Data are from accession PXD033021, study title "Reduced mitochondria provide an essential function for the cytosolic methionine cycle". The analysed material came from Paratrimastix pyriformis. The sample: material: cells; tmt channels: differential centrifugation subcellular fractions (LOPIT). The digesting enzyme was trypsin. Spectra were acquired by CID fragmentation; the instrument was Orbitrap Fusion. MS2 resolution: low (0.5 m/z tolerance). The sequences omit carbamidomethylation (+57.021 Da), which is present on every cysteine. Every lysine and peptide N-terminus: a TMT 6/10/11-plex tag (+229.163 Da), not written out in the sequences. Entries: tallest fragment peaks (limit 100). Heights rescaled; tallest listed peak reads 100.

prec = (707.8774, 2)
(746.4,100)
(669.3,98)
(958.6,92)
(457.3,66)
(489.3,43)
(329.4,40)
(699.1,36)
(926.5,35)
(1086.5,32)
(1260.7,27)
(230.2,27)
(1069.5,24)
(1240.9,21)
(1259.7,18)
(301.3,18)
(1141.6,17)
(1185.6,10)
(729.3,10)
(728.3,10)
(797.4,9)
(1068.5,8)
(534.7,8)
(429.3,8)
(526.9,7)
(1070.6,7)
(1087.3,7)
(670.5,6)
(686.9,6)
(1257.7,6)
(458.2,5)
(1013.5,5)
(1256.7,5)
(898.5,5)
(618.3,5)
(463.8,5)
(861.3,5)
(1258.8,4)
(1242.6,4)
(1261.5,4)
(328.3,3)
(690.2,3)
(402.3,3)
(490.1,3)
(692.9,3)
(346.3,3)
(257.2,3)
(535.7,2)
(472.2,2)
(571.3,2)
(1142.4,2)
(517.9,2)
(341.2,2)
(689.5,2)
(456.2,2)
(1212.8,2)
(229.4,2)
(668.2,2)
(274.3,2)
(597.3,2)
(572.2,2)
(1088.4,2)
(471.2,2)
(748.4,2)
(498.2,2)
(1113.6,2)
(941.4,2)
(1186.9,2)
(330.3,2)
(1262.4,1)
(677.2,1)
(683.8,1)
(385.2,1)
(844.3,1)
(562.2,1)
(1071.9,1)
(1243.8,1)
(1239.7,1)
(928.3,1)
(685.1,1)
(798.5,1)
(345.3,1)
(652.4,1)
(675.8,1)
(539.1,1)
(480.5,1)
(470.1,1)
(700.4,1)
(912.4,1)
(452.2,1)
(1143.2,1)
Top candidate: VQPDQESGAVR
Confidence in the match: 0.99
Modified residues: only the fixed ones; Molecular formula: C56[13C]4H100N17[15N]O21; Theoretical neutral mass: 1413.7415 Da; Matched intensity: 74%; Backbone bonds with an ion: 9 of 10; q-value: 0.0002; Organism: Paratrimastix pyriformis; Precursor neutral mass: 1413.740 Da; Residues whose order the peaks leave open: V10-R11
Ion assignments: 257.2 [y2-NH3], 301.3 [a1], 328.3 [y3-NH3], 329.4 [b1], 402.3 [y4], 429.3 [a2], 457.3 [b2], 458.2 [b2 iso1], 489.3 [y5], 490.1 [y5 iso1], 618.3 [y6], 669.3 [b4], 699.1 [precursor-H2O²⁺], 728.3 [y7-H2O], 729.3 [y7-NH3], 746.4 [y7], 797.4 [b5], 798.5 [b5 iso1], 861.3 [y8], 926.5 [b6], 958.6 [y9], 1013.5 [b7], 1068.5 [y10-H2O], 1069.5 [y10-NH3], 1070.6 [b8], 1086.5 [y10], 1087.3 [y10 iso1], 1141.6 [b9]